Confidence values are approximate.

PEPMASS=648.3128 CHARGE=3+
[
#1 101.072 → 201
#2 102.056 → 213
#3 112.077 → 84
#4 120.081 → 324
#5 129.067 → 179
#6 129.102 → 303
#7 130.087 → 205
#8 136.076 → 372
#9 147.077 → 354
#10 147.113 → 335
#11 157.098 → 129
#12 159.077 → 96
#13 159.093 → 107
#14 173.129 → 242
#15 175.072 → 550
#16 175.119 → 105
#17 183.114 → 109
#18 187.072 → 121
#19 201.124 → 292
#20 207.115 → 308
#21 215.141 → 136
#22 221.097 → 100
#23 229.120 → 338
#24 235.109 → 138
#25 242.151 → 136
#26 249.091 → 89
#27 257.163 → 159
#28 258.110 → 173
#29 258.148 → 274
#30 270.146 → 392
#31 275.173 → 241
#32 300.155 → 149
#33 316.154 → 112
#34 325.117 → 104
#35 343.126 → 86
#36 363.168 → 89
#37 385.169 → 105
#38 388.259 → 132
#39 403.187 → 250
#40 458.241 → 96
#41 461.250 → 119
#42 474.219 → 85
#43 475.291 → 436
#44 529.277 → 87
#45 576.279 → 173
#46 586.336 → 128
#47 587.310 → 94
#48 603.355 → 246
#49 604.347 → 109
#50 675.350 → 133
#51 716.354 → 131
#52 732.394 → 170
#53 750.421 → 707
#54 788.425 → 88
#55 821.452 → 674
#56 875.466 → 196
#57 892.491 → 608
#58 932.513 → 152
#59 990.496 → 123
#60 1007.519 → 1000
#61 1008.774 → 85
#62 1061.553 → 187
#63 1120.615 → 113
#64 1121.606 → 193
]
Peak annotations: 147.113 (y(1)), 275.173 (y(2)), 461.250 (y(3)), 576.279 (y(4)), 675.350 (y(5)), 875.466 (y(7)), 249.091 (b(2)), 129.102 (y(1)-18), 130.087 (y(1)-17), 257.163 (y(2)-18), 258.148 (y(2)-17), 221.097 (a(2)), 101.072 (immonium Q), 120.081 (immonium F), 159.093 (immonium W)
Best match: M(ox)TVDDKFNTSLVDWQK
Certainty: secure, 99%
Modified residues: oxidation on M1; Molecular formula: C85H131N21O29S; Calculated mass: 1941.9142 Da; Error: +1.2 ppm; Matched intensity: 21%; Cleavages seen: 7 of 15; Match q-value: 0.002; Protein's organism: Saccharomyces cerevisiae; Observed mass: 1941.917 Da; Residues whose order the peaks leave open: M1-T2, V3-T9, S10-L11

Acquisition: Sample species: Saccharomyces cerevisiae. Conditions of this sample: material: mitochondria; genotype: wild type; method: Orbitrap Exploris 480, DDA positive mode. Digestion was done with trypsin. Note that fragmentation was by HCD.